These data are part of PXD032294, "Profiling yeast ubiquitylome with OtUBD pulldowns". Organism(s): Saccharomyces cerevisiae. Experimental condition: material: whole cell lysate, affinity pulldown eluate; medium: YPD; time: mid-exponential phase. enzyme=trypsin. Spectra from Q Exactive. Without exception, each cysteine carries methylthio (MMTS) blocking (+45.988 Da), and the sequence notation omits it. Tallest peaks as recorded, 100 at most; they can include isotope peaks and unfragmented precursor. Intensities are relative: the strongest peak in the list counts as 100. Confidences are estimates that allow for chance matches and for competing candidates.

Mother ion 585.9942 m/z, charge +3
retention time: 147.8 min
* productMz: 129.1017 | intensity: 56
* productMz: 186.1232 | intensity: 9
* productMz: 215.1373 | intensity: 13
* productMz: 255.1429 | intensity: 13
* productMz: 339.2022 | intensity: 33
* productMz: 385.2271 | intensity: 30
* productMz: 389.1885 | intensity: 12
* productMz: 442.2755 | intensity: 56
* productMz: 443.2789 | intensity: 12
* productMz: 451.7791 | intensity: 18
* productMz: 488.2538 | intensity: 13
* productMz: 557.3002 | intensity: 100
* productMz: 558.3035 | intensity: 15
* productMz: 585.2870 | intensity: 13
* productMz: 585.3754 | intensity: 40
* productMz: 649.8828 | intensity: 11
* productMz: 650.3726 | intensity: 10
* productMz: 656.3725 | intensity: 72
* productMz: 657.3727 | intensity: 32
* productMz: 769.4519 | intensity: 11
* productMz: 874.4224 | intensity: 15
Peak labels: 557.3002 = y5; 656.3725 = y6; 442.2755 = y4; 657.3727 = y6 iso1; 385.2271 = y7++; 874.4224 = b9; 558.3035 = y5 iso1; 488.2538 = b5; 215.1373 = int(IT); 255.1429 = y2-NH3; 443.2789 = y4 iso1; 389.1885 = b4; 769.4519 = y7
Proposed peptide: VTMGVITGDILVDGIPR
Confidence: probable, 90%
Runners-up: none
Calculated monoisotopic mass: 1754.9601 Da; Error: +0.4 ppm; Explained intensity: 67%; Organism: Saccharomyces cerevisiae; Neutral mass: 1754.961 Da